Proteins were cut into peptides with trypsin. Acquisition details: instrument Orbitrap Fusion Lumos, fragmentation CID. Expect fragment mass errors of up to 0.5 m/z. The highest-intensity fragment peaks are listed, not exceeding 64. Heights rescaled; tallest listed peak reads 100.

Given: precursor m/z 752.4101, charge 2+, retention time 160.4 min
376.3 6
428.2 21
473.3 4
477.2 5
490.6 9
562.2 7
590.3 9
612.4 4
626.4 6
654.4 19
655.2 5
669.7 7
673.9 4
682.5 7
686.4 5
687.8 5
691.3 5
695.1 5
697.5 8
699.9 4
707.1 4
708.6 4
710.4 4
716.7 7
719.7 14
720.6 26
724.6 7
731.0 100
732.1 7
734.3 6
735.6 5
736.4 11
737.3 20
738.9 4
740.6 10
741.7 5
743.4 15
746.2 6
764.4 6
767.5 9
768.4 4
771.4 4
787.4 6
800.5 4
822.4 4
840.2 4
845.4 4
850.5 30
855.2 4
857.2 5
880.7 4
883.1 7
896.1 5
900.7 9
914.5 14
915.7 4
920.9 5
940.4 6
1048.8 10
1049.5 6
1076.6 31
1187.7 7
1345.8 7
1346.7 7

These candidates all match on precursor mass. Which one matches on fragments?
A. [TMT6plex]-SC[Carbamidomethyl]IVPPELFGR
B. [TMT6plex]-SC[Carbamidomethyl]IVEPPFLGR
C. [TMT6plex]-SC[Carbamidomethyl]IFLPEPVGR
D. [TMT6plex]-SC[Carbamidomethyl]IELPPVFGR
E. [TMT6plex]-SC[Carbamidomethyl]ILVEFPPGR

[TMT6plex]-SC[Carbamidomethyl]IFLPEPVGR, candidate C. b and y ions that find a matching peak: 5 for A, 6 for B, 10 for C, 5 for D and 4 for E.

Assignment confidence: 0.99
Fragment annotation:
428.2 → y4
654.4 → y6
767.5 → y7
914.5 → y8
1187.7 → y10
477.2 → b2
590.3 → b3
737.3 → b4
850.5 → b5
1076.6 → b7
562.2 → a3
743.4 → precursor-H2O 2+
655.2 → y6 iso1
768.4 → y7 iso1